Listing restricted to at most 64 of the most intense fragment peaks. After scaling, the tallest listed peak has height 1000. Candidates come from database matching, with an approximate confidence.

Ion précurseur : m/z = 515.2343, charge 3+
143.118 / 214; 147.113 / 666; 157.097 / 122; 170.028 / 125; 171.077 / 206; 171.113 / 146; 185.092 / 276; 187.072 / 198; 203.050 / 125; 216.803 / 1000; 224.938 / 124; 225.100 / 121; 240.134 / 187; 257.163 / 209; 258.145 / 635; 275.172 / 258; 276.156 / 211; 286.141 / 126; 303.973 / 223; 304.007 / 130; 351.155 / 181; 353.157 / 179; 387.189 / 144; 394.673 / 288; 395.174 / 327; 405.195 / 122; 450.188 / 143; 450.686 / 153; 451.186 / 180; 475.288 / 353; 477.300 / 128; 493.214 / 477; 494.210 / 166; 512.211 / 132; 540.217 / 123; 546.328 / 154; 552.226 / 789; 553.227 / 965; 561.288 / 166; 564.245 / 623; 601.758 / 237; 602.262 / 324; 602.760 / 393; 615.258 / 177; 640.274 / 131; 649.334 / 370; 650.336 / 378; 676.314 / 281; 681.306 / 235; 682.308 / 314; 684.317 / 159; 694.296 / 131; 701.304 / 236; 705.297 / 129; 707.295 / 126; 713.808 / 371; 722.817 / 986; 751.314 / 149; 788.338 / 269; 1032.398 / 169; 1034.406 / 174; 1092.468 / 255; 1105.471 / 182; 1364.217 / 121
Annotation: 147.113 = y1; 157.097 = b2; 258.145 = y2-H2O; 276.156 = y2; 286.141 = internal GVE; 353.157 = internal GSAH; 387.189 = y3-H2O; 394.673 = y7-NH3 2+; 405.195 = y3; 494.210 = y9-H2O 2+; 512.211 = b11-NH3 2+; 561.288 = y5; 676.314 = y6; 694.296 = y13 2+; 713.808 = y14-H2O 2+; 722.817 = y14 2+; 788.338 = y7-NH3; 1092.468 = y10
First choice: VGSAHSEAEN(deam)GVEEK, 99%
Modifications: deamidation on N10
Theoretical neutral mass: 1542.6798 Da
Intensity explained: 30%
From protein: GRAM domain containing 2B (GRAMD2B, A0AAA9SJB7)
Species: Bos taurus
Measured neutral mass: 1542.681 Da
Order taken from the database: S3-H5, S6-E9, G11-V12

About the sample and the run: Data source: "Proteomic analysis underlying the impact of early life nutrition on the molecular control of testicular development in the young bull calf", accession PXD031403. In terms of species, the sample is from Bos taurus. Sample conditions: material: testes parenchyma. Protease used: trypsin. Acquired on Q Exactive with HCD.